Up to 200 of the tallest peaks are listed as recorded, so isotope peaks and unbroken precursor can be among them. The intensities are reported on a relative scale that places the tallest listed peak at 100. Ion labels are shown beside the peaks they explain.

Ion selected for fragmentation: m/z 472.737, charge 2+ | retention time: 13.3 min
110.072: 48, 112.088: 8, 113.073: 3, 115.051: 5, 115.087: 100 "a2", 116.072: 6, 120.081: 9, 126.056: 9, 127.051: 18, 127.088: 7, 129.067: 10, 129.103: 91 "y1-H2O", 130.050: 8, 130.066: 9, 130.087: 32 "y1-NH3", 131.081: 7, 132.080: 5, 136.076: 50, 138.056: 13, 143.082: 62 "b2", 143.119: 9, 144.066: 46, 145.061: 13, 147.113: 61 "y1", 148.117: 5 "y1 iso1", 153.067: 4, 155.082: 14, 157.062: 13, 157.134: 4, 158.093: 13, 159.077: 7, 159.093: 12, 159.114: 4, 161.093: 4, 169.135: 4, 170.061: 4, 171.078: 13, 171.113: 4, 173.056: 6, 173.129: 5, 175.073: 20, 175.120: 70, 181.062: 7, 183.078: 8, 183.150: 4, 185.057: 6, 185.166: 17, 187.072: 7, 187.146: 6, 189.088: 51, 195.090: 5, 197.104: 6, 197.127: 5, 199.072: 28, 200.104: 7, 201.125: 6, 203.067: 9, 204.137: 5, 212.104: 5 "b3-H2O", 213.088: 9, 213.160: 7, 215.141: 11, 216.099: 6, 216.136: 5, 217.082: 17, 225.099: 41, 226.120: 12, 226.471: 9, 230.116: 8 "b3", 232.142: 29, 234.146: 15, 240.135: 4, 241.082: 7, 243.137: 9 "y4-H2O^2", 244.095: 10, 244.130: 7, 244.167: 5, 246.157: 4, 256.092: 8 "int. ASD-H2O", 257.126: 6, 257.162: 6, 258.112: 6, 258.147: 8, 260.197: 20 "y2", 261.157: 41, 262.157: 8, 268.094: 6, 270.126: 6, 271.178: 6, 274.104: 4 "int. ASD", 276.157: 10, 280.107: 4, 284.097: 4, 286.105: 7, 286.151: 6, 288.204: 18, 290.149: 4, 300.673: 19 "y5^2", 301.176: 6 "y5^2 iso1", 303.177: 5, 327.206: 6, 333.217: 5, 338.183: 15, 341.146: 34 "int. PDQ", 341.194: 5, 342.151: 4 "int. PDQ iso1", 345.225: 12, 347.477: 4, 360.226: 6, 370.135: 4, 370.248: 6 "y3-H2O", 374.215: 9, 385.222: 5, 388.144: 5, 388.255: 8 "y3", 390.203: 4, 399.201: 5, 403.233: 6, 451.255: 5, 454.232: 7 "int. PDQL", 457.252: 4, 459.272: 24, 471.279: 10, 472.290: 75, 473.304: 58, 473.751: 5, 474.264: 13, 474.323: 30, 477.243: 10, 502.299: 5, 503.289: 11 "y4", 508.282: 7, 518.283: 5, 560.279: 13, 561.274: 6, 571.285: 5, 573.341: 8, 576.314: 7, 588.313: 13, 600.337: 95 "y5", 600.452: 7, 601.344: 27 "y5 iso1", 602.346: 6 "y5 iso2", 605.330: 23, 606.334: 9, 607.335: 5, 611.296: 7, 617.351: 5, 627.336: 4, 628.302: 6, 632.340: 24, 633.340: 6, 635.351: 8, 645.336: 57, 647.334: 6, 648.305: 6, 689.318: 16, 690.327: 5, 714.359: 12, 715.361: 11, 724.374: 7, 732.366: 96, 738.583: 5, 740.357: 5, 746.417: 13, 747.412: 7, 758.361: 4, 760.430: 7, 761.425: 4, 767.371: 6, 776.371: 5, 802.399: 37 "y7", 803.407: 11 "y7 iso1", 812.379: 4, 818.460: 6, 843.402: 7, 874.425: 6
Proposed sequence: AASDPDQLK [99%]
Elemental formula: C39H65N11O16 | Theoretical neutral mass: 943.4611 Da | Cleavages seen: 7 of 8 | Precursor neutral mass: 943.459 Da | Order not fixed by the main ion series: none

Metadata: Digested with trypsin. The spectra were recorded with HCD fragmentation.